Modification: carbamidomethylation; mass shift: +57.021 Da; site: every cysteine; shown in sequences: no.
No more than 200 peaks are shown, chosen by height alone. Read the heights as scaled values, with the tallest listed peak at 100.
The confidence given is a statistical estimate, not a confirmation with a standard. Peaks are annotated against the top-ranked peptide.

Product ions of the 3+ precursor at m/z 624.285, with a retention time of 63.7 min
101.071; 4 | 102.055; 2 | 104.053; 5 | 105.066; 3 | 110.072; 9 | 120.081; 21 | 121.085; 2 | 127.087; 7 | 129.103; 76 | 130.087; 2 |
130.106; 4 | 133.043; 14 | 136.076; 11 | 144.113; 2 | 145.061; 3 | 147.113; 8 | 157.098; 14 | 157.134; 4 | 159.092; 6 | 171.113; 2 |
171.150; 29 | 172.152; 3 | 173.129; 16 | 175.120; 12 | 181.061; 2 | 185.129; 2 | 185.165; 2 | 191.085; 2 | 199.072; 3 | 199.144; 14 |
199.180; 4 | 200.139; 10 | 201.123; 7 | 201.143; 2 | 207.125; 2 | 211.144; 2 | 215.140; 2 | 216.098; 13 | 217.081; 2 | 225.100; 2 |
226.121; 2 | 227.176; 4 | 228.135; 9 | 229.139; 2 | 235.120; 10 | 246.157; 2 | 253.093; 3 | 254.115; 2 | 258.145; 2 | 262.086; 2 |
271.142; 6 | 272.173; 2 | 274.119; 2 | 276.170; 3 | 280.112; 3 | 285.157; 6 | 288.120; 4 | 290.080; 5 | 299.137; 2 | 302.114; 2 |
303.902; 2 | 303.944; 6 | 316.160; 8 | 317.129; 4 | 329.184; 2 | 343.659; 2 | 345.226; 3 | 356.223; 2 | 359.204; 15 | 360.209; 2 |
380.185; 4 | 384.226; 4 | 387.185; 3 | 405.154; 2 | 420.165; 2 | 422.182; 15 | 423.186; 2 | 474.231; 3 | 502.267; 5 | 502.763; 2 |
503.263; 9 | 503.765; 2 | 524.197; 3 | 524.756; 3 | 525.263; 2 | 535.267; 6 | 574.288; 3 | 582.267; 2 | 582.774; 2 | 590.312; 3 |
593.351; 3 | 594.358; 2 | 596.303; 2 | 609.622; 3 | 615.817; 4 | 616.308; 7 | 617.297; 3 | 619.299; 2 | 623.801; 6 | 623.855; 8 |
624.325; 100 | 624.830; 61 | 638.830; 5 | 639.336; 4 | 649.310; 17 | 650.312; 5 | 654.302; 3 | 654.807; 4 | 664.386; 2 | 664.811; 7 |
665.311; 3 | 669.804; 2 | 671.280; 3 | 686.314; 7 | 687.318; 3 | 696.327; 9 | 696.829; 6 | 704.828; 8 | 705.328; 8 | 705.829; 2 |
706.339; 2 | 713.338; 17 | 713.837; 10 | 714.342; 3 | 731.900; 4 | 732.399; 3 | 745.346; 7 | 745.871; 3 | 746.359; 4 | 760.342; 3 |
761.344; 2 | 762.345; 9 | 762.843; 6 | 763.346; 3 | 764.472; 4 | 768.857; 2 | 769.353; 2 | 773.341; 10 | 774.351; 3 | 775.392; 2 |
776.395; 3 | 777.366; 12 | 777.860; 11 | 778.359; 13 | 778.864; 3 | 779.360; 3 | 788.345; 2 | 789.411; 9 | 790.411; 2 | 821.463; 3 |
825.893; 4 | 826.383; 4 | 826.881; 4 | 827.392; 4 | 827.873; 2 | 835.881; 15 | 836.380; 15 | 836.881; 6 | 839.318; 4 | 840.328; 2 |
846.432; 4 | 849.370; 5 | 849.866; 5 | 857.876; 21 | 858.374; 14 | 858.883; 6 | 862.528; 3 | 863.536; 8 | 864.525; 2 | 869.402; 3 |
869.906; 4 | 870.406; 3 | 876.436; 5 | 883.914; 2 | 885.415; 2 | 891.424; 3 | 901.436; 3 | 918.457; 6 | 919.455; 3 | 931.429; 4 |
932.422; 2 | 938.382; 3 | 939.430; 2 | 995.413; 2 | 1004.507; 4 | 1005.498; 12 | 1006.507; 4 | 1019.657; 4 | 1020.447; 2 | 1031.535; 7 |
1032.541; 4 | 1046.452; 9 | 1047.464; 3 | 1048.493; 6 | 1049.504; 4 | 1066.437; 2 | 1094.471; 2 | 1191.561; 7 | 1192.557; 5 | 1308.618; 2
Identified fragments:
- 175.120: y1 +R
- 422.182: y3 +SC
- 535.267: y4 +I
- 649.310: y5 +N
- 777.366: y6 +Q
- 876.436: y7 +V
- 1191.561: y9 +WE
- 664.811: y10++ +H
- 713.338: y11++ +P
- 857.876: y13++ +CE
- 157.098: b2 +GV
- 317.129: b3 +C
- 995.413: b8
- 1094.471: b9 +V
- 768.857: b13++
- 405.154: y3-NH3
- 760.342: y6-NH3
- 380.185: y6-H2O++
- 704.828: y11-NH3++
- 849.370: y13-NH3++
- 129.103: a2
- 101.071: immonium Q
- 102.055: immonium E
- 110.072: immonium H
- 133.043: immonium C(cam)
- 159.092: immonium W
- 130.106: a2 iso1
- 423.186: y3 iso1
- 650.312: y5 iso1
- 665.311: y10++ iso1
- 705.328: y11-NH3++ iso1
- 705.829: y11-NH3++ iso2
- 713.837: y11++ iso1
- 714.342: y11++ iso2
- 761.344: y6-NH3 iso1
- 769.353: b13++ iso1
- 849.866: y13-NH3++ iso1
- 858.374: y13++ iso1
- 858.883: y13++ iso2
- 1192.557: y9 iso1
Interpretation: GVCEPHWEVQNISCR
Confidence in the match: 99%
Modified residues: only the fixed ones
Molecular formula: C78H119N25O25S2
Theoretical neutral mass: 1869.8250 Da
Bonds covered: 12 of 14
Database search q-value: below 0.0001
Source protein: Mucin-2 (Muc2, Q80Z19)
Position in protein: 2900-2914
Protein's organism: Mus musculus
Residues whose order the peaks leave open: G1-V2, W7-E8

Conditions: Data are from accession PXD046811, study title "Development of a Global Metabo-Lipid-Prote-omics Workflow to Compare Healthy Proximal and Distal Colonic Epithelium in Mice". The biological material was derived from Mus musculus. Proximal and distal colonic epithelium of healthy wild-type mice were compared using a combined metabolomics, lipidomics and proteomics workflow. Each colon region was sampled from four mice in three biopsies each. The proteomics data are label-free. Experimental condition: genotype: wild type; health: healthy. Cleavage enzyme: trypsin. MS instrument: Q Exactive HF-X | fragmentation: HCD.